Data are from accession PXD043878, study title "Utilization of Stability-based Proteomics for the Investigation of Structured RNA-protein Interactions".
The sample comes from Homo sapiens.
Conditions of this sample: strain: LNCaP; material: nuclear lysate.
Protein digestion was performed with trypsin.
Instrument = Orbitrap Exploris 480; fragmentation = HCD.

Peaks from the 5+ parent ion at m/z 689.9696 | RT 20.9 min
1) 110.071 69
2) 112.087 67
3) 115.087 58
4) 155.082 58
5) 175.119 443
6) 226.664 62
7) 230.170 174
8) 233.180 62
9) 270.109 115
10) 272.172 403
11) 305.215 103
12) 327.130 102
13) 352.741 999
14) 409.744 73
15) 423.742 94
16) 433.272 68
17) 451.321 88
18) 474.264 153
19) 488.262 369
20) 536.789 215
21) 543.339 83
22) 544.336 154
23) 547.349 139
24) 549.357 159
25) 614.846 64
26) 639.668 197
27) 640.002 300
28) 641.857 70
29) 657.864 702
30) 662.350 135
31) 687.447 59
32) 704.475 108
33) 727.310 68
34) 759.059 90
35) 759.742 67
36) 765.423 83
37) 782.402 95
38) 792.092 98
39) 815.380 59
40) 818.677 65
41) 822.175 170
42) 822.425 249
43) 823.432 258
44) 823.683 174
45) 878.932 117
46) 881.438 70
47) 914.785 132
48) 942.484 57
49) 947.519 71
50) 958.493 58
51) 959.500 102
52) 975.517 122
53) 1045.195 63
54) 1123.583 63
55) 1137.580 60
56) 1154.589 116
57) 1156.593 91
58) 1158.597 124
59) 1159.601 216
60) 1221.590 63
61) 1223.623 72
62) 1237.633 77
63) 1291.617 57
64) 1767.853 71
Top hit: [+304.2071]-QRQEEPPPGPQRPDQSAAAAGPGDPK[+304.2071]R
Conf.: fairly high, 90%
Close rivals: none
Modifications: a TMTpro tag on the N-terminus and a TMTpro tag on K26; Calculated mass: 3444.8108 Da; Explained intensity: 46%; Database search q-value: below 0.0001; From protein: Telomerase RNA component interacting RNase (TRIR, Q9BQ61); Protein's organism: Homo sapiens; Precursor neutral mass: 3444.812 Da
Annotated peaks:
* 112.087 = Imm-R-NH3
* 155.082 = int(PG)
* 175.119 = y1
* 270.109 = int(PGD)
* 305.215 = cleaved tag
* 327.130 = int(GPGD)
* 352.741 = y3 2+
* 423.742 = b4 2+
* 433.272 = b1
* 488.262 = b5 2+
* 536.789 = b6 2+
* 639.668 = b14 3+
* 640.002 = b14 3+ 13C
* 662.350 = b9 2+
* 687.447 = y3-NH3
* 704.475 = y3
* 759.742 = y20 3+
* 765.423 = y13 2+
* 782.402 = b19 3+
* 792.092 = y21 3+
* 914.785 = b24 3+
* 947.519 = a5
* 958.493 = b5-NH3
* 975.517 = b5
* 1137.580 = b18 2+